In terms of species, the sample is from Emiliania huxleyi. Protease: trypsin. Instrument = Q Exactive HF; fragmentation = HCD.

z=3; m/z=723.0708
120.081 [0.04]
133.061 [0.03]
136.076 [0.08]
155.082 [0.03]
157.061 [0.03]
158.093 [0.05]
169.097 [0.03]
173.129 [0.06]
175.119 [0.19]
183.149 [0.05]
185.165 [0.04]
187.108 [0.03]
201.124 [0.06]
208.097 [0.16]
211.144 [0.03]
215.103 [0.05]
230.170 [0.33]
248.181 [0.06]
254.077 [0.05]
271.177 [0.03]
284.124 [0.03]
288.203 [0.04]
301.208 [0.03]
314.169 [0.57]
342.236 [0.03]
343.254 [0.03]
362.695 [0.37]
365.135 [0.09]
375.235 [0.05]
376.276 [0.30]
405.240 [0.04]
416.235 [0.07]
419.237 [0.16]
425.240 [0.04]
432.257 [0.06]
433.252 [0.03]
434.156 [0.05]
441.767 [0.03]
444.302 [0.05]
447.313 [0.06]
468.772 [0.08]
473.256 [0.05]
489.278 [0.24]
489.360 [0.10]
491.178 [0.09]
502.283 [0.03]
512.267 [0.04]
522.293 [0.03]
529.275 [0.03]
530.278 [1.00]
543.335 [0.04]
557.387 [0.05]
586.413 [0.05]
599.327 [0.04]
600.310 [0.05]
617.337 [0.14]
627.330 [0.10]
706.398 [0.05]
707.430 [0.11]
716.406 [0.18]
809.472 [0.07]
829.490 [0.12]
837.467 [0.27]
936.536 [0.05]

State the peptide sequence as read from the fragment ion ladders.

The 3+ precursor ion, m/z 723.0708, has neutral mass 2166.191 Da.

y series (read from the C-terminus; start 19.018, water plus a proton):
y1 175.119: +156.101 = R
y2 288.203: +113.084 = L/I
y3 375.235: +87.032 = S
y4 432.257: +57.022 = G
y5 489.278: +57.021 = G
y6 617.337: +128.059 = Q
y7 716.406: +99.069 = V
y8 829.490: +113.084 = L/I
Delta mass, final y ion to intact peptide (MH+): 1337.71 = an open gap

Starting from a proton (1.007), the b series reads from the N-terminus:
b1 301.208: +300.201 = A with the terminal +229.16
b2 416.235: +115.027 = D
b3 473.256: +57.021 = G
b4 530.278: +57.022 = G
b5 627.330: +97.052 = P
b7 837.467: +210.137 = a gap that may be L/I + P (this step gives no order)
b8 936.536: +99.069 = V

From b 936.536, y 829.490 and the neutral mass: 402.18 = an open gap

These steps get as far as (tmt)-ADGGP(210.137 Da)V(402.18 Da)LVQGGSLR, leaving the gaps open. Any L could be I.

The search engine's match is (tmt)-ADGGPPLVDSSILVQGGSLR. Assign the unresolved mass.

210.137 Da is PL, whose residues add up to 210.137.
402.18 Da is DSSI, whose residues add up to 402.175.
The whole peptide comes to 2166.185 Da, against 2166.191 measured.

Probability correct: 99%
Labelled peaks: [(155.08, "int GP"), (158.09, "y1-NH3"), (173.13, "int SI-CO"), (175.12, "y1"), (183.15, "int PL-CO"), (187.11, "int VD-CO"), (201.12, "int SI"), (211.14, "int PL"), (215.10, "int VD"), (230.17, "intact tag"), (271.18, "y2-NH3"), (288.20, "y2"), (301.21, "b1"), (375.24, "y3"), (416.24, "b2"), (425.24, "int PLVD"), (432.26, "y4"), (473.26, "b3"), (489.28, "y5"), (502.28, "a4"), (512.27, "b4-H2O"), (522.29, "int PPLVD"), (530.28, "b4"), (599.33, "y6-H2O"), (600.31, "y6-NH3"), (617.34, "y6"), (627.33, "b5"), (716.41, "y7"), (809.47, "a7"), (829.49, "y8"), (837.47, "b7"), (936.54, "b8")]